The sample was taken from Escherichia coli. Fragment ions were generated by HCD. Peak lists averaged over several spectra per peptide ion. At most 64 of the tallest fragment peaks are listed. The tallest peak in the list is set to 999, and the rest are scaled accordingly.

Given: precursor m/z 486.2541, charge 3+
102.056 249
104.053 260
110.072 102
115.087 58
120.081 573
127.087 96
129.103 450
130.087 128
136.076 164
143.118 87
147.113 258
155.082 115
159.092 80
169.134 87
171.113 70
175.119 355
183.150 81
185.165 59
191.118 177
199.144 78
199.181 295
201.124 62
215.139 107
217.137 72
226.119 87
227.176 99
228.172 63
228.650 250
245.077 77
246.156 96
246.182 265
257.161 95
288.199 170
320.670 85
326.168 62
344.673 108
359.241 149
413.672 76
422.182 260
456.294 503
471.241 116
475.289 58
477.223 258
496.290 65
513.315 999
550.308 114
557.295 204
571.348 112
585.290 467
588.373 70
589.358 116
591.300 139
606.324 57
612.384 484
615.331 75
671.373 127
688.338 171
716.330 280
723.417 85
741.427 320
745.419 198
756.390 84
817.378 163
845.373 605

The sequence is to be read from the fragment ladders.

A neutral mass of 1455.740 Da follows from the precursor at m/z 486.2541 with charge 3+.

Here is the y series, read from the C-terminus and starting from water plus a proton (19.018):
y1 175.119: +156.101 = R
y2 246.156: +71.037 = A
y3 359.241: +113.085 = L/I
y4 456.294: +97.053 = P
y5 513.315: +57.021 = G
y6 612.384: +99.069 = V
y7 741.427: +129.043 = E
MH+ - last y ion: 715.32 = a gap, left open

b series, reading in from the N-terminus, initial value a proton (1.007):
b? 585.290: +584.283 = a gap, left open
b? 716.330: +131.040 = M
b? 845.373: +129.043 = E

Partial sequence: [584.283]MEVGPLAR. L = Leu or Ile.

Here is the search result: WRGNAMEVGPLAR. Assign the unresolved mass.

- WRGNA: calculated 584.282, observed 584.283
Its calculated mass is 1455.741 Da, and the precursor gives 1455.740.

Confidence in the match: 99%
What each peak is: 175.119 [y1]; 246.156 [y2]; 359.241 [y3]; 456.294 [y4]; 228.650 [y4^2]; 513.315 [y5]; 257.161 [y5^2]; 612.384 [y6]; 741.427 [y7]; 585.290 [b5]; 716.330 [b6]; 845.373 [b7]; 496.290 [y5-NH3]; 723.417 [y7-H2O]; 557.295 [a5]; 688.338 [a6]; 817.378 [a7]; 127.087 [GP-CO internal]; 155.082 [GP internal]; 102.056 [immonium E]; 104.053 [immonium M]; 159.092 [immonium W]